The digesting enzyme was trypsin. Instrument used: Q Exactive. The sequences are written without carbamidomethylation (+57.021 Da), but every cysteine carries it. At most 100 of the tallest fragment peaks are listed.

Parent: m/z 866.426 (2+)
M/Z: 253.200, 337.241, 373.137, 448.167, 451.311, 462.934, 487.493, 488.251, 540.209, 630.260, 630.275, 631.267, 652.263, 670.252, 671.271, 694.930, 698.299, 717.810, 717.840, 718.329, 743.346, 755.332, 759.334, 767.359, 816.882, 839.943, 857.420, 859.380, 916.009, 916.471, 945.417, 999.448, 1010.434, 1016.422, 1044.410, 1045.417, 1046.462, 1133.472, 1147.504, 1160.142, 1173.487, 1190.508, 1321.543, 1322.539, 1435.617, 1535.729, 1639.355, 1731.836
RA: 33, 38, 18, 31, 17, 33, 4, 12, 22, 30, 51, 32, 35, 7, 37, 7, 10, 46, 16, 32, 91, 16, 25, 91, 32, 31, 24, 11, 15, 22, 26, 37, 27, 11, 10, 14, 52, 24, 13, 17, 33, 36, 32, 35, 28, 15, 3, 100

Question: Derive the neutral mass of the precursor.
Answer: The expression (m/z − 1.00728) × 2 evaluates to 1730.837 Da.

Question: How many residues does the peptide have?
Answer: 16 residues long.

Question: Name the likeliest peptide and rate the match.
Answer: VVVLMGSTSDLGHCEK
Confidence in the match: near certain
Other possibilities: nothing close

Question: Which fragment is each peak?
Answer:
ion	m/z
y_5	630.26
y_6	743.35
y_8	945.42
y_9	1046.46
y_10	1133.47
y_11	1190.51
y_12	1321.54
y_13^2	717.81
y_14^2	767.36
y_15^2	816.88
y_11-NH3	1173.49
y_12-H2O^2	652.26
p-H2O^2	857.42
p	1731.84
y_12+i	1322.54

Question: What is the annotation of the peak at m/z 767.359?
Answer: The ion at m/z 767.359 is y_14^2, corresponding to the last 14 residues (VLMGSTSDLGHCEK), charge 2+.

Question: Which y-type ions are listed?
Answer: y5, y6, y8, y9, y10, y11, y12, y13, y14 and y15.